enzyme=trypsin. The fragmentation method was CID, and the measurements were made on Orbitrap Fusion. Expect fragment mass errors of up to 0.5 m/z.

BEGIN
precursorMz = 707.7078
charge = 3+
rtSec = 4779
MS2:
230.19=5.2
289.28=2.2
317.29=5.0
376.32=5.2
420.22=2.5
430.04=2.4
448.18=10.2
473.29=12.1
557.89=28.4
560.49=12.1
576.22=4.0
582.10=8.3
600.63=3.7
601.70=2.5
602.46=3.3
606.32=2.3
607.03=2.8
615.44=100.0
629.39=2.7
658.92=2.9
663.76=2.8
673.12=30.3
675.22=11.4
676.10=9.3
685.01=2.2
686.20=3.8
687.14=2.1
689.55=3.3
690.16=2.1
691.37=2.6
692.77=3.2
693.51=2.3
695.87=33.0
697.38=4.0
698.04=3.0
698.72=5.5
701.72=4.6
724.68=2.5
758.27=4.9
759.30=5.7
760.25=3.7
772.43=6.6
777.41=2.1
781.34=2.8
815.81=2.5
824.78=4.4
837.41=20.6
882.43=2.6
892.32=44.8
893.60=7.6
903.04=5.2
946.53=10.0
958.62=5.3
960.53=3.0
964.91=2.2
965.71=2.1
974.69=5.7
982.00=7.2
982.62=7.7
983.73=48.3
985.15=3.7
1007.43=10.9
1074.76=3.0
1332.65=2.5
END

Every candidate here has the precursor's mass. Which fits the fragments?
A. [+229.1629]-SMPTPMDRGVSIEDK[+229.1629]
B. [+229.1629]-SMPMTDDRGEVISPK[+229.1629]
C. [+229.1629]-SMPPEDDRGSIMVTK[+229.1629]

The answer is B.

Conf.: 0.99
Peak annotations: y1 at 376.32; y2 at 473.29; y3 at 560.49; y5 at 772.43; y7 at 958.62; y8++ at 557.89; y9++ at 615.44; y10++ at 673.12; y13++ at 837.41; y14++ at 903.04; b1 at 317.29; b2 at 448.18; b5 at 777.41; b6 at 892.32; b7 at 1007.43; b8++ at 582.10; b10++ at 675.22; b12++ at 781.34; b5-H2O at 759.30; a2 at 420.22